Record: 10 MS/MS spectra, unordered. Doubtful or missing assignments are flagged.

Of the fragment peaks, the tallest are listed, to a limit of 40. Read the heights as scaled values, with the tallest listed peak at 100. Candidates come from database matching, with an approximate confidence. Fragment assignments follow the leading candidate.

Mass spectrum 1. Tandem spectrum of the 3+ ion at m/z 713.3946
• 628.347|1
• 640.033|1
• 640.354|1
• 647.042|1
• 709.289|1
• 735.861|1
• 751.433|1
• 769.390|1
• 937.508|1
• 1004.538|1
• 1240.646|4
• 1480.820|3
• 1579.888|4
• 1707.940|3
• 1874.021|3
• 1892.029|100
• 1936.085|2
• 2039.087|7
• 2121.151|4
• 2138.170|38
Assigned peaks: 640.35 (b6-H2O), 937.51 (y15-H2O^2+), 1480.82 (y11), 1579.89 (y12), 1707.94 (y13), 1874.02 (y15-H2O), 1892.03 (y15), 2039.09 (y16), 2138.17 (precursor)
Putative IDs:
  VFPSQVLKPFLENSK[hydroxyisobutyryl]YR	25%
  VFPSQVLK[hydroxyisobutyryl]PFLENSKYR	10%
  anything else	65%
Neutral mass: 2137.162 Da

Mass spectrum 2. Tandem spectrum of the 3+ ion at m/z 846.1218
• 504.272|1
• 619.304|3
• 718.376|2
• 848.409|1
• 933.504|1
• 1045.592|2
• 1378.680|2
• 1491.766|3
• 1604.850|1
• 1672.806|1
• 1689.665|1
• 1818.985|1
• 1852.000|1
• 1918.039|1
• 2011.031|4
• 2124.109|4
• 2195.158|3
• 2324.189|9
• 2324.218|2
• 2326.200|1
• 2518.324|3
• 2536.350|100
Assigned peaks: 504.27 (y4), 619.30 (y5), 718.38 (y6), 1045.59 (y8), 1378.68 (b12), 1491.77 (b13), 1604.85 (b14), 1818.99 (b15), 1918.04 (b16), 2011.03 (y16), 2124.11 (y17), 2195.16 (y18), 2324.19 (y19), 2536.35 (precursor)
Putative IDs:
  LVEALC[Carbamidomethyl]AEHQINLIK[hydroxyisobutyryl]VDDNKK	90%
Error: +2.7 ppm
Intensity explained: 92%
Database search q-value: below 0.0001
Protein's organism: Mus musculus
Neutral mass: 2535.344 Da

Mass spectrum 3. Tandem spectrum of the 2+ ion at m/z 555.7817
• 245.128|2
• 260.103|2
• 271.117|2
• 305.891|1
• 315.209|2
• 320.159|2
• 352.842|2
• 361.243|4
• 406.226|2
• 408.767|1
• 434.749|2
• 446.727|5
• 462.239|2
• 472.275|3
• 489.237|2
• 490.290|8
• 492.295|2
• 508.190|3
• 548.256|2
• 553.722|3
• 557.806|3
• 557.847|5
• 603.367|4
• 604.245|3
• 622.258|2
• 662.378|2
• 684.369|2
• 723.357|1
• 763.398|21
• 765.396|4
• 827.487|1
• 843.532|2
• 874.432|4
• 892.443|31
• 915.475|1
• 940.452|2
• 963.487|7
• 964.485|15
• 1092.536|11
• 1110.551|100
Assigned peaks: 320.16 (a3), 361.24 (y2), 446.73 (y6^2+), 472.28 (y3-H2O), 490.29 (y3), 508.19 (b4), 603.37 (y4), 763.40 (y5), 874.43 (y6-H2O), 892.44 (y6), 963.49 (y7), 1110.55 (precursor)
Putative IDs:
  FAEC[Carbamidomethyl]LEK[hydroxyisobutyryl]K	80%
  FAEC[Carbamidomethyl]LEKK[hydroxyisobutyryl]	5%
Protein's organism: Mus musculus
Neutral mass: 1109.549 Da

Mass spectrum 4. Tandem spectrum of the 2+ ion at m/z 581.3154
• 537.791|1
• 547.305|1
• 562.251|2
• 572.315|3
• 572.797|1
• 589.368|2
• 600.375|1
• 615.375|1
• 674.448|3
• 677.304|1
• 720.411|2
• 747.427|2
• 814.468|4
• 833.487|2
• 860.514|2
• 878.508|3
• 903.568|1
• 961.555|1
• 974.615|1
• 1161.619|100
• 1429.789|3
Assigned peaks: 572.32 (precursor-H2O^2+), 572.80 (precursor-NH3^2+), 589.37 (y4), 720.41 (y5), 833.49 (y6), 961.56 (y7)
Putative IDs:
  EAQIMK[hydroxyisobutyryl]SLR	35%
  anything else	65%
Neutral mass: 1160.616 Da

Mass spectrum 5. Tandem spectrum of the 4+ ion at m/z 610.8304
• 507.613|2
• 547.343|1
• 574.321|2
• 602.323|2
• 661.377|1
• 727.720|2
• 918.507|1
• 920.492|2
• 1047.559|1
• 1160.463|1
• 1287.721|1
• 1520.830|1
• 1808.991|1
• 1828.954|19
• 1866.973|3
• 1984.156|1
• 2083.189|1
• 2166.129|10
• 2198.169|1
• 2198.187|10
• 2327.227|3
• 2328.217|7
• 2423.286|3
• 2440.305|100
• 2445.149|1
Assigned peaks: 507.61 (y12^3+), 574.32 (y5), 661.38 (y16^3+), 920.49 (b8), 1520.83 (y12), 1866.97 (b15), 2166.13 (b18), 2198.17 (y18), 2327.23 (y19), 2328.22 (y19 iso1), 2440.31 (precursor)
Putative IDs:
  LEDTVKPHPHFLTHK[hydroxyisobutyryl]LADQK	35%
  anything else	65%
Neutral mass: 2439.292 Da

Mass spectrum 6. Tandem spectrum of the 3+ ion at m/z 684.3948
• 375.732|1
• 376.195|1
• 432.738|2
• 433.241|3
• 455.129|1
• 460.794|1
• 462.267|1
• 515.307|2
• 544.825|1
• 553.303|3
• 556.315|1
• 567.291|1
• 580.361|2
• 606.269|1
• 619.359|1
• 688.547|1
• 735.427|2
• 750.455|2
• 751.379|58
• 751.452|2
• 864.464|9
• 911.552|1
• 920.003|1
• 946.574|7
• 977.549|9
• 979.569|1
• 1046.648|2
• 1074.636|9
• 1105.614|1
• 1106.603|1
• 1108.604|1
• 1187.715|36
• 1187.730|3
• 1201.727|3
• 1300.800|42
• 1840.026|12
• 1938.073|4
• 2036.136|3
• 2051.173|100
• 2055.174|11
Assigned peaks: 375.73 (b6^2+), 376.20 (y6^2+), 432.74 (y7^2+), 553.30 (y9^2+), 567.29 (y4), 619.36 (b5-H2O), 750.46 (b6), 751.38 (y6), 864.46 (y7), 920.00 (y15^2+), 946.57 (b8), 977.55 (y8), 1074.64 (b9), 1105.61 (y9), 1187.72 (b10), 1300.80 (b11), 1938.07 (y16), 2051.17 (precursor)
Putative IDs:
  IVK[Carboxymethyl]THLPVQLLPSSFWK	70%
  anything else	30%
Neutral mass: 2050.163 Da

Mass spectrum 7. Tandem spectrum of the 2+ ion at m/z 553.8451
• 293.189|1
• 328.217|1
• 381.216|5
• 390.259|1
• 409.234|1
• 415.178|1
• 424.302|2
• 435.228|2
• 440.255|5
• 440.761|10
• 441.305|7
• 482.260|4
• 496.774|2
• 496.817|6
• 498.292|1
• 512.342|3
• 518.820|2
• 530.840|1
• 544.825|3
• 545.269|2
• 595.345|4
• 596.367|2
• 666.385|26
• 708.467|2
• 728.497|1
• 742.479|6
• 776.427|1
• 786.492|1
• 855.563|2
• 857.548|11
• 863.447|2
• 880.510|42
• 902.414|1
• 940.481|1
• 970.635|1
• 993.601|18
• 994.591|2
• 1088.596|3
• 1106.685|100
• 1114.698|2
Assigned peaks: 381.22 (y3), 440.76 (y7^2+), 441.31 (b3), 482.26 (y4), 512.34 (b4), 595.35 (y5), 666.39 (y6), 708.47 (b6-H2O), 880.51 (y7), 993.60 (y8), 1106.69 (precursor)
Putative IDs:
  LLK[hydroxyisobutyryl]AITYAK	90%
Error: +0.9 ppm
Intensity explained: 76%
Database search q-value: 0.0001
Protein's organism: Mus musculus
Neutral mass: 1105.676 Da

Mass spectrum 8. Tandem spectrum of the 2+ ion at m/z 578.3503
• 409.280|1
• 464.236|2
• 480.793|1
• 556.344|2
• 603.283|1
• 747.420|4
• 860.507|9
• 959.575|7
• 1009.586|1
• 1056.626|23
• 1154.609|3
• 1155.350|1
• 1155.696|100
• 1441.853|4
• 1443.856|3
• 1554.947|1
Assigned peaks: 409.28 (b4), 747.42 (y6), 860.51 (y7), 959.58 (y8), 1009.59 (b9), 1056.63 (y9), 1155.70 (precursor)
Putative IDs:
  VPVLEK[Lactyl]TGIK	65%
  anything else	35%
Neutral mass: 1154.686 Da

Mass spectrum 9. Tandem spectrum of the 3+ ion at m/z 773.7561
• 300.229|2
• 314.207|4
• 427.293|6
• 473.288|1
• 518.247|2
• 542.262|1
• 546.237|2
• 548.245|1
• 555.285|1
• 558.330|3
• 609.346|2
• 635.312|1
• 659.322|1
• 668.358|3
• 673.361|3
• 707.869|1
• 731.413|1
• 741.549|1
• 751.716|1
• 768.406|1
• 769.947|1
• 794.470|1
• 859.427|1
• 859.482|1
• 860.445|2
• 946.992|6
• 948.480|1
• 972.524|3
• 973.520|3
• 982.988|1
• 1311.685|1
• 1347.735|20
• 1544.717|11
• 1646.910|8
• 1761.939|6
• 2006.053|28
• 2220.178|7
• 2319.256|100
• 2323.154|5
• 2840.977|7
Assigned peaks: 314.21 (b2), 427.29 (b3), 546.24 (internal IMDW), 558.33 (b4), 609.35 (y5), 668.36 (internal PQTDLL), 673.36 (b5), 859.43 (b6), 946.99 (y16^2+), 972.52 (b7), 973.52 (b7 iso1), 1347.74 (y12), 1646.91 (y14), 1761.94 (y15), 2006.05 (y17), 2220.18 (y18), 2319.26 (precursor)
Putative IDs:
  VK[hydroxyisobutyryl]IMDWLPQTDLLAHPSIR	40%
  anything else	60%
Neutral mass: 2318.246 Da

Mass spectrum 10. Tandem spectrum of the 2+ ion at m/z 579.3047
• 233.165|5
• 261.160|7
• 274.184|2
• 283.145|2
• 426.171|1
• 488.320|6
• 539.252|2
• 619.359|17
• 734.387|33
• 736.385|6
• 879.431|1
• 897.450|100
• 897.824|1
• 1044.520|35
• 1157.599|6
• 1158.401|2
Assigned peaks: 233.17 (a2), 261.16 (b2), 274.18 (y2), 488.32 (y3), 539.25 (b4), 619.36 (y4), 734.39 (y5), 897.45 (y6), 1044.52 (y7), 1157.60 (precursor)
Putative IDs:
  IFYDMK[hydroxyisobutyryl]VR	90%
Error: -0.2 ppm
Intensity explained: 94%
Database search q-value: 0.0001
Protein's organism: Mus musculus
Neutral mass: 1156.595 Da

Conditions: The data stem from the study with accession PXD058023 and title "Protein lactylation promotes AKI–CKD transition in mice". organism=Mus musculus. Enzymatic digestion was performed using trypsin. Acquired on timsTOF Pro. The software merged each recognised isotope cluster into one peak at charge 1.